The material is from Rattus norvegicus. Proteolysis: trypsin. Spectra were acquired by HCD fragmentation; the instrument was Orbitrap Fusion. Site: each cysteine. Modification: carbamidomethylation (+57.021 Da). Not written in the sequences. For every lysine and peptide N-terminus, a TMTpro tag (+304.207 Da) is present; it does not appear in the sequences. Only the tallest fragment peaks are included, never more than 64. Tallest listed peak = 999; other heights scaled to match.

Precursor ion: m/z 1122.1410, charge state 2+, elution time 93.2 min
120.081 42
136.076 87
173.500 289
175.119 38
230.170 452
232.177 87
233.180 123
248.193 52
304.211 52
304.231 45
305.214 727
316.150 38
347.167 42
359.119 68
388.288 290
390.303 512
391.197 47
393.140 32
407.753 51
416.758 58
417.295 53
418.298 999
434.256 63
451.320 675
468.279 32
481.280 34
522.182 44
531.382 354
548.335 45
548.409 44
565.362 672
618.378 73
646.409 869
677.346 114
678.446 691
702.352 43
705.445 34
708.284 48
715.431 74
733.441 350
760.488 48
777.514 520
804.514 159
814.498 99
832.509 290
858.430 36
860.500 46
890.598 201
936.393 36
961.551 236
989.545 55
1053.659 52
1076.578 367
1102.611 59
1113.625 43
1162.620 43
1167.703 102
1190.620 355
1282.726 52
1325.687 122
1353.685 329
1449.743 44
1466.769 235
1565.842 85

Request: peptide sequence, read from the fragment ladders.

Precursor at m/z 1122.1410 and 2+, hence neutral mass 2242.267 Da.

Starting from water plus a proton (19.018), the y series reads from the C-terminus:
y1 451.320: +432.302 = K(+304.21)
y2 565.362: +114.042 = N
y3 678.446: +113.084 = L/I
y4 777.514: +99.068 = V
y5 890.598: +113.084 = L/I
y6 1053.659: +163.061 = Y
y7 1167.703: +114.044 = N
y8 1282.726: +115.023 = D
Beyond the last y ion, up to the whole peptide (MH+): 960.55 = a gap, not read here

b ladder, read from the N-terminal end, beginning with a proton (1.007):
b1 418.298: +417.291 = L/I with the terminal +304.21
b2 531.382: +113.084 = L/I
b3 646.409: +115.027 = D
b4 733.441: +87.032 = S
b5 832.509: +99.068 = V
b6 961.551: +129.042 = E
b7 1076.578: +115.027 = D
b8 1190.620: +114.042 = N
b9 1353.685: +163.065 = Y
b10 1466.769: +113.084 = L/I
b11 1565.842: +99.073 = V
Last b ion to MH+ minus water: 659.42 = a gap, not read here

Peptide: ILDSVEDNYIVLNK | calculated mass: 2242.271 Da. Note that the steps do not separate L from I.

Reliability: 0.99
Annotation: 451.320 y1, 565.362 y2, 678.446 y3, 777.514 y4, 890.598 y5, 1053.659 y6, 1167.703 y7, 1282.726 y8, 418.298 b1, 531.382 b2, 646.409 b3, 733.441 b4, 832.509 b5, 961.551 b6, 1076.578 b7, 1190.620 b8, 1353.685 b9, 1466.769 b10, 1565.842 b11, 548.335 y2-NH3, 760.488 y4-NH3, 715.431 b4-H2O, 814.498 b5-H2O, 1449.743 b10-NH3, 390.303 a1, 705.445 a4, 804.514 a5, 1162.620 a8, 1325.687 a9, 1113.625 parent-NH3++, 316.150 internal LDS, 359.119 internal EDN, 391.197 internal NYI, 393.140 internal DNY, 522.182 internal EDNY, 136.076 imm. Y, 305.214 cleaved tag